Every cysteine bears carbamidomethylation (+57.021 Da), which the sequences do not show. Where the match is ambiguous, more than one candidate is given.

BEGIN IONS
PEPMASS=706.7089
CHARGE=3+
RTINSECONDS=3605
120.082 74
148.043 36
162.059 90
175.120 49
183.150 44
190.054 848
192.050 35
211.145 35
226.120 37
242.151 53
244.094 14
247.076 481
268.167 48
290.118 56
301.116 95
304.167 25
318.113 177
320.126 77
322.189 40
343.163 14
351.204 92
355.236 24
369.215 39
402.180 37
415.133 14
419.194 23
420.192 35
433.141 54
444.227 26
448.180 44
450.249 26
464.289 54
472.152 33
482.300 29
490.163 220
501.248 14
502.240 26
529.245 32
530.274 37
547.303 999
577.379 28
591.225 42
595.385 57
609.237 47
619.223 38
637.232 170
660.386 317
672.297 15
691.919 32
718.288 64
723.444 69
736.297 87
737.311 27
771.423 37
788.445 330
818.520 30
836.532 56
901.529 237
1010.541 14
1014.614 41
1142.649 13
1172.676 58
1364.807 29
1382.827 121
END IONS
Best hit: [+42.0106]-M[+15.9949]GADGFVPLGTLLQLPQFR
Conf.: 0.99
Other contenders: none
Modifications: acetylation on the N-terminus and oxidation on M1 | Calculated mass: 2117.0979 Da | Error: +3.3 ppm | Explained intensity: 88% | Protein: tRNA 2'-phosphotransferase 1 (TRPT1, Q86TN4) | Organism: Homo sapiens | Neutral mass: 2117.105 Da | Order taken from the database: P8-L9, G10-T11
What each peak is: 547.30 y4; 190.05 b1; 247.08 b2; 788.45 y6; 660.39 y5; 901.53 y7; 490.16 b5; 318.11 b3; 637.23 b6; 1382.83 y12; 301.12 int(GADG); 162.06 a1; 736.30 b7; 320.13 int(DGF); 120.08 F immonium; 718.29 b7-H2O; 1172.68 y10; 595.39 int(PLGTLL); 290.12 a3; 433.14 b4; 242.15 int(LQ); 175.12 y1; 268.17 int(PLG); 609.24 a6; 183.15 int(PL-CO); 1014.61 y8; 322.19 y2; 369.22 int(PLGT); 619.22 b6-H2O; 226.12 int(PQ); 771.42 y6-NH3; 530.27 y4-NH3; 211.15 int(PL); 472.15 b5-H2O; 691.92 y12^2; 1364.81 y12-H2O; 482.30 int(PLGTL); 450.25 y3; 304.17 int(GFV); 355.24 int(LLQ); 419.19 int(DGFV); 415.13 b4-H2O; 244.09 int(GAD)

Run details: Organism: Homo sapiens. The peptide ions were fragmented by HCD.